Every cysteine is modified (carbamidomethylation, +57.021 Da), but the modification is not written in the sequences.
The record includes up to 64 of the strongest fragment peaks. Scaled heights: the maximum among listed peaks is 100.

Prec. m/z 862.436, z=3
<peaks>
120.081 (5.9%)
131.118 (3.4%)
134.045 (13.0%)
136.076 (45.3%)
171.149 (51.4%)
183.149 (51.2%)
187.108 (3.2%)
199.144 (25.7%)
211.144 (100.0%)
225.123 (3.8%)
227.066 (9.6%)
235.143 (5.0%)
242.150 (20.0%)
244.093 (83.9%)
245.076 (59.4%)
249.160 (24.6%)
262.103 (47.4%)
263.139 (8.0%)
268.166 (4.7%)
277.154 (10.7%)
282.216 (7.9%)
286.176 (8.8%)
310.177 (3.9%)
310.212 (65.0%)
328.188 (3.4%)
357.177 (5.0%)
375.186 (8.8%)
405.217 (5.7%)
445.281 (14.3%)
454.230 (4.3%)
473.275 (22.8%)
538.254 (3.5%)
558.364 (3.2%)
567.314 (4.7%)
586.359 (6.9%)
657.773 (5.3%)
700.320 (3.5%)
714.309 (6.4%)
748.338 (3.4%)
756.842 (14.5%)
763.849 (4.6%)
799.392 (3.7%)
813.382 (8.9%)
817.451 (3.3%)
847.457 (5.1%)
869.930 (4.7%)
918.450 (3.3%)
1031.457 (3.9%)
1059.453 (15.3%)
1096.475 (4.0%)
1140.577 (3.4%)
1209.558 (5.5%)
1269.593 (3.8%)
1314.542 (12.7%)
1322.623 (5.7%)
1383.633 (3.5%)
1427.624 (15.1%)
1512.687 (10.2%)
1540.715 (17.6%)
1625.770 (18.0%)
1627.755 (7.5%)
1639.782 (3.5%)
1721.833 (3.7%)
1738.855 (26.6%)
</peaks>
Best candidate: VVSMDENFHPLNELIPLVYIQD
Confidence in the match: confident, 99%
Not ruled out: none
Modifications: none
Calculated mass: 2584.2883 Da
Intensity explained: 84%
Cleavages seen: 13 of 21
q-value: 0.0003
Protein match: Alpha-2-macroglobulin (A2M, P01023)
Position in protein: 148-169
Observed mass: 2584.286 Da
Termini: one end was not made by the enzyme
Peaks accounted for: 211.144 -> PL internal | 244.093 -> y2-H2O | 310.212 -> PLV internal | 245.076 -> y2-NH3 | 171.149 -> a2 | 183.149 -> PL-CO internal | 262.103 -> y2 | 136.076 -> Imm-Y | 1738.855 -> b15 | 199.144 -> b2 | 249.160 -> YI-CO internal | 473.275 -> PLVY internal | 242.150 -> IQ internal | 1625.770 -> b14 | 1059.453 -> b9 | 756.842 -> b13++ | 134.045 -> y1 | 277.154 -> YI internal | 1512.687 -> b13 | 813.382 -> b14++ | 375.186 -> y3 | 286.176 -> b3 | 263.139 -> VY internal | 586.359 -> PLVYI internal | 120.081 -> Imm-F | 847.457 -> y7 | 235.143 -> VY-CO internal | 357.177 -> y3-H2O | 268.166 -> b3-H2O | 567.314 -> PLNEL internal | 869.930 -> b15++ | 454.230 -> PLNE internal | 1031.457 -> a9 | 1269.593 -> b11 | 1721.833 -> b15-NH3 | 1383.633 -> b12 | 538.254 -> y4 | 748.338 -> b13-NH3++ | 918.450 -> b16++ | 187.108 -> VS internal

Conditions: The sample was sourced from Homo sapiens. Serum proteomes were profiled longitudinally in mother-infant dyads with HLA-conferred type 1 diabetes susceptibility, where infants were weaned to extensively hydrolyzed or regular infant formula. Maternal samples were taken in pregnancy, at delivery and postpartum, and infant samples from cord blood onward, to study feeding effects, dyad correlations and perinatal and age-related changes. Recorded for this sample: material: cord blood serum; clinical group: HLA-conferred type 1 diabetes risk; time: birth. Digestion was done with trypsin. Setup: Q Exactive HF, HCD.